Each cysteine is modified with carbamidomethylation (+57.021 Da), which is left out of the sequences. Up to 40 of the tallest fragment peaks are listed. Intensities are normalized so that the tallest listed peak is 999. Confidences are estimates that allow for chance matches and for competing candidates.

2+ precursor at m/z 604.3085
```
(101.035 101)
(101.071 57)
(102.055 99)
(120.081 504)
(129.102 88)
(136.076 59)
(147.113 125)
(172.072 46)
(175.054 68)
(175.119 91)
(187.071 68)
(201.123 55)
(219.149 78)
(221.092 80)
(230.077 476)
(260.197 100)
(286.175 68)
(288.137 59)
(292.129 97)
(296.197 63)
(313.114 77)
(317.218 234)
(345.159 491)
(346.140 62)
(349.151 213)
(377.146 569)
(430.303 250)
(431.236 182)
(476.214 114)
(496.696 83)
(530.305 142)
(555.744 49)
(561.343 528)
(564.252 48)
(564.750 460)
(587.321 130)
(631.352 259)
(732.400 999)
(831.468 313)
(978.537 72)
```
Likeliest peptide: (carb)-GEFVTTVQQR
ID confidence: 0.99
Molecular formula: C51H82N16O18
Share of listed intensity explained: 55%
Backbone bonds with an ion: 8 of 9
From protein: Malate dehydrogenase, cytoplasmic (MDH1, P40925)
Protein's organism: Homo sapiens
Residues whose order the peaks leave open: none
Marked peaks: 101.035 = b1; 101.071 = Imm-Q; 102.055 = Imm-E; 120.081 = Imm-F; 175.119 = y1; 201.123 = int VT; 230.077 = b2; 349.151 = a3; 377.146 = b3; 431.236 = y3; 476.214 = b4; 530.305 = y4; 631.352 = y5; 732.400 = y6; 831.468 = y7; 978.537 = y8

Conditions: Sample organism: Homo sapiens. Sample details: material: cells; strain: 143B.TK- and its rho0 derivative (mixed); method: SILAC labelling, Q Exactive; silac mix: rho0 cells versus parental 143B.TK- cells. Enzyme used for proteolysis: trypsin. Ion dissociation was performed by HCD.